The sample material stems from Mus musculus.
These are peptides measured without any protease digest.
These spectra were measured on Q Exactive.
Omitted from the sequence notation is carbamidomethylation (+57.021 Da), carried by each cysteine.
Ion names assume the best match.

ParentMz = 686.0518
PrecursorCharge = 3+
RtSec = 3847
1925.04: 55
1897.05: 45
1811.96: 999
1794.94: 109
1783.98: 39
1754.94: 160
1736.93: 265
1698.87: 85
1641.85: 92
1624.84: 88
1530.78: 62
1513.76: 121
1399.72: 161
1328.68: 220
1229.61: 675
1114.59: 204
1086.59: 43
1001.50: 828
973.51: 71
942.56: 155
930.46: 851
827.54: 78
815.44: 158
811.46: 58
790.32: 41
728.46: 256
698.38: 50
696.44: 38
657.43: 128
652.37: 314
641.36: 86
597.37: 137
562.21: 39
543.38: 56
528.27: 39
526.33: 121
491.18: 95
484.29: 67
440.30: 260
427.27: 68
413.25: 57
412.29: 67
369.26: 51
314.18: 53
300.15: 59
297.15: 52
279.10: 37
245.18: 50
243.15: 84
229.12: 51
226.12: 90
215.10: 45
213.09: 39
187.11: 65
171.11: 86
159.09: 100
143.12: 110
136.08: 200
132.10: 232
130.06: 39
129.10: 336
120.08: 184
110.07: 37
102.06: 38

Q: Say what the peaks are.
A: 132.10 y1, 245.18 y2, 543.38 y5, 657.43 y6, 728.46 y7, 827.54 y8, 942.56 y9, 369.26 b3, 440.30 b4, 652.37 b6, 815.44 b7, 930.46 b8, 1001.50 b9, 1114.59 b10, 1229.61 b11, 1328.68 b12, 1399.72 b13, 1513.76 b14, 1641.85 b15, 1754.94 b16, 1811.96 b17, 1925.04 b18, 120.08 b2-NH3(2+), 1624.84 b15-NH3, 1736.93 b16-H2O, 1794.94 b17-NH3, 973.51 a9, 1086.59 a10, 1897.05 a18, 143.12 internal VA-CO, 171.11 internal VA, 187.11 internal DV-CO, 213.09 internal PD, 215.10 internal DV, 229.12 internal LD, 243.15 internal NK, 279.10 internal DY, 300.15 internal DAL, 314.18 internal ANK, 412.29 internal KIGI, 413.25 internal VANK, 427.27 internal ANKI, 491.18 internal PDYD, 562.21 internal PDYDA, 136.08 Imm-Y

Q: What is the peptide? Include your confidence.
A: VRLAPDYDALDVANKIGII (prob. 99%)

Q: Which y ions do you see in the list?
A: y1, y2, y5, y6, y7, y8 and y9.

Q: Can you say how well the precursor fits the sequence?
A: The error is -1.4 ppm relative to the theoretical m/z of 686.0528.